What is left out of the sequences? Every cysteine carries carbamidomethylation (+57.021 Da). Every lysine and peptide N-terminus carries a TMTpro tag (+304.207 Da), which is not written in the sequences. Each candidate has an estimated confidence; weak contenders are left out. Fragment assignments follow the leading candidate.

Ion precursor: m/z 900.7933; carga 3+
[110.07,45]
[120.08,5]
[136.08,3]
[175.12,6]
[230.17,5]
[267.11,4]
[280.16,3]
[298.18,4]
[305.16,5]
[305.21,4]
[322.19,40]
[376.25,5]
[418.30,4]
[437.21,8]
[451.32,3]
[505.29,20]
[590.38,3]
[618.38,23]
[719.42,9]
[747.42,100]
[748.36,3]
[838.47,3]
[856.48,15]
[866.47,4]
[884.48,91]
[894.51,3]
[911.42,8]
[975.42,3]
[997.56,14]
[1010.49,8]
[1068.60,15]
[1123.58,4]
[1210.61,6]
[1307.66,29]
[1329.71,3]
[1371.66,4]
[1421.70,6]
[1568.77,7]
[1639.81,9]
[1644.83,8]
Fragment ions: b4 at 747.42 | b5 at 884.48 | Imm-H at 110.07 | y2 at 322.19 | y11-CH4SO at 1307.66 | b3 at 618.38 | b2 at 505.29 | b7 at 1068.60 | a5 at 856.48 | b6 at 997.56 | y14-CH4SO at 1639.81 | a4 at 719.42 | y3 at 437.21 | y7-CH4SO at 911.42 | y8-CH4SO at 1010.49 | y13-CH4SO at 1568.77 | y12-CH4SO at 1421.70 | y1 at 175.12 | y10-CH4SO at 1210.61 | b1 at 376.25 | Imm-F at 120.08 | y2-NH3 at 305.16 | b17-H2O^2 at 1123.58 | b5-H2O at 866.47 | tag ion at 305.21 | internal EH at 267.11 | internal PSL at 298.18 | y11 at 1371.66 | Imm-Y at 136.08 | b9 at 1329.71 | a3 at 590.38 | y6-CH4SO at 748.36 | internal PSL-H2O at 280.16 | y7 at 975.42
Likeliest peptide: AELEHIAFNPSLVYLM[Oxidation]DDFR
Certainty: high
Chemical formula: C117[13C]7H187N27[15N]2O36S
Calculated mass: 2699.3590 Da
Explained intensity: 95%
Backbone bonds with an ion: 12 of 19
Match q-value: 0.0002
Protein: Collagen alpha-3(VI) chain (Col6a3, E9PWQ3)
Protein positions: 783-802
Organism: Mus musculus
Neutral mass: 2699.358 Da
Stretches of unproven order: F8-N9, P10-V13, Y14-D17

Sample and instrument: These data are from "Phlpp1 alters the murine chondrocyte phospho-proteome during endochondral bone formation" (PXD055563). The sample originates from Mus musculus. Sample conditions: material: chondrocytes; extract: total protein (unenriched); fraction: 03. Digestion: trypsin. Run on Orbitrap Fusion Lumos.